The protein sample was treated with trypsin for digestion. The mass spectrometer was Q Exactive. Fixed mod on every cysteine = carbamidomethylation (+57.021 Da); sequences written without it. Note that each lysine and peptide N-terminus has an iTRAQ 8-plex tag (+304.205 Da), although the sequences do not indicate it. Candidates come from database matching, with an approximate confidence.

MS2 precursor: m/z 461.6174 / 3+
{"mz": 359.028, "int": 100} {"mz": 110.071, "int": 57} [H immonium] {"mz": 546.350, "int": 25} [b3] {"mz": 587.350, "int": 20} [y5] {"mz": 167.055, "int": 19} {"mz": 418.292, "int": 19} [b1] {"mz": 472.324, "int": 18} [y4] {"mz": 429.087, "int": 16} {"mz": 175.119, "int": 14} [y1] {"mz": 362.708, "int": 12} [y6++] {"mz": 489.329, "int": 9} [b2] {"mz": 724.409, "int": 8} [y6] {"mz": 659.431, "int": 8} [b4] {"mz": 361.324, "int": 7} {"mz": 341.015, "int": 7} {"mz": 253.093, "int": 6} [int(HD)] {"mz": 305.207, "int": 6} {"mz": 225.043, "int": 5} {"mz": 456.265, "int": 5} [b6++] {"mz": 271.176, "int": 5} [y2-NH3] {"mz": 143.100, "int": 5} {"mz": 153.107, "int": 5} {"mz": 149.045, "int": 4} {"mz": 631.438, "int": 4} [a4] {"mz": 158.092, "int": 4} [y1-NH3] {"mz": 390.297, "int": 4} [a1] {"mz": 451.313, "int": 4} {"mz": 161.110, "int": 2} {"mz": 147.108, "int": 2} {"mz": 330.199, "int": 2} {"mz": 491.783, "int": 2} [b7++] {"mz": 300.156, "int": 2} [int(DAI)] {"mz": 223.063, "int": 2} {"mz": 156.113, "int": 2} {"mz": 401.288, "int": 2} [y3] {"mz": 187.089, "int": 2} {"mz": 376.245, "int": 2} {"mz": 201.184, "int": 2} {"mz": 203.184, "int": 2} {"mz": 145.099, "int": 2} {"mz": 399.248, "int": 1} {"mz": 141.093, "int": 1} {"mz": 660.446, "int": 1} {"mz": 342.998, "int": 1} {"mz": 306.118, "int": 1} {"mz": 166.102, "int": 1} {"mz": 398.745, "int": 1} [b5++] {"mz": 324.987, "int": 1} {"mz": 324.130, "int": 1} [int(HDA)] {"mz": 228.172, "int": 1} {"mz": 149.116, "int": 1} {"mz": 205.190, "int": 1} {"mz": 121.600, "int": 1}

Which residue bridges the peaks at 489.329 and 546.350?
The difference is 57.021, which corresponds to glycine (G), residue mass 57.021.

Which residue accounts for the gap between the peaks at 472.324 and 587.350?
The difference is 115.026, which corresponds to aspartate (D), residue mass 115.027.

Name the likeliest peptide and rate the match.
LAGLHDAILR (99%)